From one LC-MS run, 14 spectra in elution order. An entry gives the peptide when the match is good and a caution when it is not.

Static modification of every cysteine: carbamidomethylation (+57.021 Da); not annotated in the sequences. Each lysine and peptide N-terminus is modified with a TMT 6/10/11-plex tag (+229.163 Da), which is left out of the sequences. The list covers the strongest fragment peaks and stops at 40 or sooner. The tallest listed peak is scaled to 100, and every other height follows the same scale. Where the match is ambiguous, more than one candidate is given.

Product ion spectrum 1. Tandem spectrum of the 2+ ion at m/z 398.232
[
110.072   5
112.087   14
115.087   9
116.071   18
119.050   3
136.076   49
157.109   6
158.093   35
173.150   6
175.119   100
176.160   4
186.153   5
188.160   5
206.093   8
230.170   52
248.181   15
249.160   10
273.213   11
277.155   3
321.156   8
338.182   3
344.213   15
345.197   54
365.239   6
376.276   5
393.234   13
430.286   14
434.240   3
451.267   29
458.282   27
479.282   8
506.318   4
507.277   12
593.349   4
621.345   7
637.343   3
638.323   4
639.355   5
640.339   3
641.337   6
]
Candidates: unidentified

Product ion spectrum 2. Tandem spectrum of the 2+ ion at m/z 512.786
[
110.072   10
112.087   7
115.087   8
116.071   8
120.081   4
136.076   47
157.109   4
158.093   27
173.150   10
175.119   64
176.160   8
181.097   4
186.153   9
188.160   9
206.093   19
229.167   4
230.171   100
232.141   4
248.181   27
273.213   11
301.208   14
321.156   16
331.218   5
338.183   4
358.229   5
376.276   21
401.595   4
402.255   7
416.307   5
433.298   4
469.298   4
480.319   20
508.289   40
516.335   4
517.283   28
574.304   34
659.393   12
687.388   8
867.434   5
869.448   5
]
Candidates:
#1 ATDGIYR (prob. 0.90)
Chemical formula: C42[13C]4H74N11[15N]O14
Identified fragments:
* 175.119 = y(1)
* 338.183 = y(2)
* 508.289 = y(4)
* 301.208 = b(1)
* 402.255 = b(2)
* 517.283 = b(3)
* 574.304 = b(4)
* 687.388 = b(5)
* 157.109 = y(1)-H2O
* 158.093 = y(1)-NH3
* 321.156 = y(2)-NH3
* 273.213 = a(1)
* 659.393 = a(5)
* 112.087 = R-NH3 immonium
* 136.076 = Y immonium
* 230.171 = tag ion

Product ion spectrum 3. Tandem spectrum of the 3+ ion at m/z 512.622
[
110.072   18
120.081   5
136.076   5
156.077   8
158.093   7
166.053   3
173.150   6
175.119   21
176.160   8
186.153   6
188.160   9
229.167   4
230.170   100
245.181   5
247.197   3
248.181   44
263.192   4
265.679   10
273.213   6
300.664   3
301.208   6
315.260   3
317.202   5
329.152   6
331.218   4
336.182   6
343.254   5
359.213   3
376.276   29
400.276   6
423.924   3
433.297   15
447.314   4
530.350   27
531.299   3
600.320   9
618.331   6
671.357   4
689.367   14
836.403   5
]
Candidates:
#1 ETASAM(ox)VAPGK (prob. 0.98)
Chemical formula: C60[13C]8H116N14[15N]2O21S
Identified fragments:
* 376.276 = y(1)
* 433.297 = y(2)
* 530.350 = y(3)
* 265.679 = y(3)^2
* 359.213 = b(1)
* 531.299 = b(3)
* 618.331 = b(4)
* 689.367 = b(5)
* 836.403 = b(6)
* 600.320 = b(4)-H2O
* 671.357 = b(5)-H2O
* 331.218 = a(1)
* 230.170 = tag ion

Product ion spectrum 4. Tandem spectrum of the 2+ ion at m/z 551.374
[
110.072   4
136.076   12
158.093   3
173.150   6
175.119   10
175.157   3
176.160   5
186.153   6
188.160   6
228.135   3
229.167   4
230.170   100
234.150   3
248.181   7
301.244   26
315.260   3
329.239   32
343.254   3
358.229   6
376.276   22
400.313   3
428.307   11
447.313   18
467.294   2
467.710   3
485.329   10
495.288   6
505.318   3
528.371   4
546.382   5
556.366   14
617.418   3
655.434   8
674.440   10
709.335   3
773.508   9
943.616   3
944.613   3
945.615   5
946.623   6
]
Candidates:
#1 VVGAVAK (prob. 0.95)
Chemical formula: C45[13C]8H94N10[15N]2O12
Identified fragments:
* 376.276 = y(1)
* 447.313 = y(2)
* 546.382 = y(3)
* 617.418 = y(4)
* 674.440 = y(5)
* 773.508 = y(6)
* 329.239 = b(1)
* 428.307 = b(2)
* 485.329 = b(3)
* 556.366 = b(4)
* 655.434 = b(5)
* 528.371 = y(3)-H2O
* 301.244 = a(1)
* 400.313 = a(2)
* 228.135 = VGA internal
* 230.170 = tag ion

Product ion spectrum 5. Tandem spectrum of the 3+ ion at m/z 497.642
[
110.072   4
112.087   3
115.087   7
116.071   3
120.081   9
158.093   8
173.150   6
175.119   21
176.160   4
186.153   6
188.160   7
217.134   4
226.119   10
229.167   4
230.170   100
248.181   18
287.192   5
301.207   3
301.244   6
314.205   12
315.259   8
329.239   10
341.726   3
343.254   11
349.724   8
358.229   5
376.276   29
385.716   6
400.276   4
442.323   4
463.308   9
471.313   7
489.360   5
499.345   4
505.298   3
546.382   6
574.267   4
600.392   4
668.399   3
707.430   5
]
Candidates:
#1 VLGERPFSK (prob. 0.90)
Chemical formula: C63[13C]8H117N15[15N]2O17
Identified fragments:
* 376.276 = y(1)
* 463.308 = y(2)
* 707.430 = y(4)
* 329.239 = b(1)
* 442.323 = b(2)
* 499.345 = b(3)
* 301.244 = a(1)
* 112.087 = R-NH3 immonium
* 120.081 = F immonium
* 230.170 = tag ion

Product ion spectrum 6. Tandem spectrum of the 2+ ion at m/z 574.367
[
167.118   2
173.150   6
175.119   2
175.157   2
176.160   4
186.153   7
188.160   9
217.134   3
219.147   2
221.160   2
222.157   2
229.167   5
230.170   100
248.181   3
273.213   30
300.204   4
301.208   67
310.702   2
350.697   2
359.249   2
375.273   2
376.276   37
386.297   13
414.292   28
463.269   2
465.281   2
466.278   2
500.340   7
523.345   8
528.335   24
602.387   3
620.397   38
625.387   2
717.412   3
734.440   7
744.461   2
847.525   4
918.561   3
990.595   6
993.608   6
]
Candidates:
#1 AGVAPFK (prob. 0.35)
#2 none of these (prob. 0.65)
Identified fragments:
* 376.276 = y(1)
* 523.345 = y(2)
* 620.397 = y(3)
* 847.525 = y(6)
* 301.208 = b(1)
* 528.335 = b(4)
* 625.387 = b(5)
* 359.249 = y(1)-NH3
* 602.387 = y(3)-H2O
* 273.213 = a(1)
* 500.340 = a(4)
* 230.170 = tag ion

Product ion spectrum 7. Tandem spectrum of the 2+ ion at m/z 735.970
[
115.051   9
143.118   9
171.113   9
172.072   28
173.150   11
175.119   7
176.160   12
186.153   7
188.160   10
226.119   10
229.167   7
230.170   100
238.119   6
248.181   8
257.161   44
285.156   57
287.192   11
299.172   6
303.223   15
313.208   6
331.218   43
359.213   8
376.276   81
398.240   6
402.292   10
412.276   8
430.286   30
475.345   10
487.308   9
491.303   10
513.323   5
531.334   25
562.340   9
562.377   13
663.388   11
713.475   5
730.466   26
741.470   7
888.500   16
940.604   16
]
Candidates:
#1 TVTPLPASVK (prob. 0.90)
Chemical formula: C62[13C]8H121N13[15N]2O18
Identified fragments:
* 376.276 = y(1)
* 475.345 = y(2)
* 562.377 = y(3)
* 730.466 = y(5)
* 940.604 = y(7)
* 331.218 = b(1)
* 430.286 = b(2)
* 531.334 = b(3)
* 741.470 = b(5)
* 412.276 = b(2)-H2O
* 513.323 = b(3)-H2O
* 303.223 = a(1)
* 402.292 = a(2)
* 713.475 = a(5)
* 230.170 = tag ion

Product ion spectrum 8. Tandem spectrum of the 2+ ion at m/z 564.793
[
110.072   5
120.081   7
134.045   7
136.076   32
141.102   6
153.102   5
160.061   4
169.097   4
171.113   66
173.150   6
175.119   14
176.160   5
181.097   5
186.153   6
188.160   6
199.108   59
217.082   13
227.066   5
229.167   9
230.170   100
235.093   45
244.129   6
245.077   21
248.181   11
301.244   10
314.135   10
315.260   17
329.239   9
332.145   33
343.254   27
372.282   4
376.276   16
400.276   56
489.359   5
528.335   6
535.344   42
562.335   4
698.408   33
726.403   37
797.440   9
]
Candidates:
#1 LGYYAPTD (prob. 0.85)
#2 none of these (prob. 0.15)
Chemical formula: C50[13C]4H78N9[15N]O16
Identified fragments:
* 134.045 = y(1)
* 235.093 = y(2)
* 332.145 = y(3)
* 343.254 = b(1)
* 400.276 = b(2)
* 726.403 = b(4)
* 797.440 = b(5)
* 217.082 = y(2)-H2O
* 314.135 = y(3)-H2O
* 315.260 = a(1)
* 372.282 = a(2)
* 535.344 = a(3)
* 698.408 = a(4)
* 141.102 = AP-CO internal
* 169.097 = AP internal
* 171.113 = PT-CO internal
* 181.097 = PT-H2O internal
* 199.108 = PT internal
* 136.076 = Y immonium
* 230.170 = tag ion

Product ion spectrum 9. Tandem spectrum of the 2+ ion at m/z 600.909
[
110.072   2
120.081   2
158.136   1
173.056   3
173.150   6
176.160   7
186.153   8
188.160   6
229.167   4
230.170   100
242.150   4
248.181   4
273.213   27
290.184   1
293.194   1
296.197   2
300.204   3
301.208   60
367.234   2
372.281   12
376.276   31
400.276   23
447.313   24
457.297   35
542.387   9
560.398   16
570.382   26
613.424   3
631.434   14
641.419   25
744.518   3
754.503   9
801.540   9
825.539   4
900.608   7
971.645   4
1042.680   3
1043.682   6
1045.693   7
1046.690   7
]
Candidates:
#1 AVGLALAK (prob. 0.95)
Chemical formula: C50[13C]8H103N11[15N]2O13
Protein's organism: Emiliania huxleyi
Identified fragments:
* 376.276 = y(1)
* 447.313 = y(2)
* 560.398 = y(3)
* 631.434 = y(4)
* 744.518 = y(5)
* 801.540 = y(6)
* 900.608 = y(7)
* 301.208 = b(1)
* 400.276 = b(2)
* 457.297 = b(3)
* 570.382 = b(4)
* 641.419 = b(5)
* 754.503 = b(6)
* 825.539 = b(7)
* 542.387 = y(3)-H2O
* 613.424 = y(4)-H2O
* 273.213 = a(1)
* 372.281 = a(2)
* 242.150 = GLA internal
* 230.170 = tag ion

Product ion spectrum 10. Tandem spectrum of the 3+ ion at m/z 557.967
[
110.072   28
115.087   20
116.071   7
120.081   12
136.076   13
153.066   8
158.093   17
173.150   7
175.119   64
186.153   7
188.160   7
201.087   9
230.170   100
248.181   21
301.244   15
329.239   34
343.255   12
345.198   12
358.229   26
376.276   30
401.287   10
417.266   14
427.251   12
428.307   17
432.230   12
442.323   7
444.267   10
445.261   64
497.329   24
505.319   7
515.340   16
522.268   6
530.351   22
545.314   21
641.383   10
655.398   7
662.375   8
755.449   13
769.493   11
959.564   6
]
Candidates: unknown

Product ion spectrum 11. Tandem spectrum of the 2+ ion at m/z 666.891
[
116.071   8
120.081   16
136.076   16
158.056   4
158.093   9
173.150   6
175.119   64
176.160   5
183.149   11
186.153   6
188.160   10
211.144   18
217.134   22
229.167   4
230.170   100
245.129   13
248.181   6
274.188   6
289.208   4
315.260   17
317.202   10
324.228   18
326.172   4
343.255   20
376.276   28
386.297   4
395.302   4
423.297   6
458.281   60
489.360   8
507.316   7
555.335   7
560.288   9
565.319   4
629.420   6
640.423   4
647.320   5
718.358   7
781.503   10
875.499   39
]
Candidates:
#1 LDPLLVYDR (prob. 0.70)
#2 none of these (prob. 0.30)
Identified fragments:
* 175.119 = y(1)
* 875.499 = y(7)
* 343.255 = b(1)
* 458.281 = b(2)
* 555.335 = b(3)
* 781.503 = b(5)
* 158.093 = y(1)-NH3
* 315.260 = a(1)
* 324.228 = PLL internal
* 326.172 = DPL internal
* 423.297 = PLLV internal
* 136.076 = Y immonium
* 230.170 = tag ion

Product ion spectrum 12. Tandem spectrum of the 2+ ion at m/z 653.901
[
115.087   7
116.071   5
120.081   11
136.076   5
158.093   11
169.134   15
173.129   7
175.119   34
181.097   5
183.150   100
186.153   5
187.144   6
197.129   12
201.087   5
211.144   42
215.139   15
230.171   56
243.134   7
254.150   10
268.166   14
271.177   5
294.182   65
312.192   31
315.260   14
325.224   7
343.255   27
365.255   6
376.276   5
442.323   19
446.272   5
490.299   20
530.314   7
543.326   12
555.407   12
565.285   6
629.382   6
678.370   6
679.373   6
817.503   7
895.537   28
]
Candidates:
#1 LVIFDTTLR (prob. 0.80)
#2 none of these (prob. 0.20)
Identified fragments:
* 175.119 = y(1)
* 490.299 = y(4)
* 343.255 = b(1)
* 442.323 = b(2)
* 555.407 = b(3)
* 817.503 = b(5)
* 158.093 = y(1)-NH3
* 271.177 = y(2)-NH3
* 315.260 = a(1)
* 120.081 = F immonium
* 230.171 = tag ion

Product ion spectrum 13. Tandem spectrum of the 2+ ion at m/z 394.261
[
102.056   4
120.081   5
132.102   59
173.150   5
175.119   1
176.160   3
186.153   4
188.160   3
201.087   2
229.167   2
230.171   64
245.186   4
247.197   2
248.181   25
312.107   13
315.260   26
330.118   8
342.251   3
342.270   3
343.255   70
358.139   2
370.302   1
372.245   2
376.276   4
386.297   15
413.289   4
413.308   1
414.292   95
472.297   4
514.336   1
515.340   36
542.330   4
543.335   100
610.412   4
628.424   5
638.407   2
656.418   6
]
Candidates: no confident match

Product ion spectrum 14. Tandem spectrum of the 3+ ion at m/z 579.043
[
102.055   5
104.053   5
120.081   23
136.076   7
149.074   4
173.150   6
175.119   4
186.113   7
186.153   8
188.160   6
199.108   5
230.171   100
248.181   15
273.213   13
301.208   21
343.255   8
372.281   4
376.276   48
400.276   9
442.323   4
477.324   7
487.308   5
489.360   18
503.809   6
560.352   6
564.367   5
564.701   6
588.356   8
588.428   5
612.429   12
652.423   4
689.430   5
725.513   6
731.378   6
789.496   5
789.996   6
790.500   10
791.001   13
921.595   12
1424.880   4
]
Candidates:
#1 LVLGLPPLPETK (prob. 0.85)
#2 none of these (prob. 0.15)
Chemical formula: C77[13C]8H145N15[15N]2O20
Identified fragments:
* 376.276 = y(1)
* 477.324 = y(2)
* 343.255 = b(1)
* 442.323 = b(2)
* 612.429 = b(4)
* 725.513 = b(5)
* 588.356 = y(3)-H2O
* 102.055 = E immonium
* 230.171 = tag ion

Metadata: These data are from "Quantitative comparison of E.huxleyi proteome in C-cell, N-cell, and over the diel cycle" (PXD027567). Organism(s): Emiliania huxleyi. Protein digestion was performed with trypsin. Note that the data were acquired on Q Exactive HF with HCD fragmentation.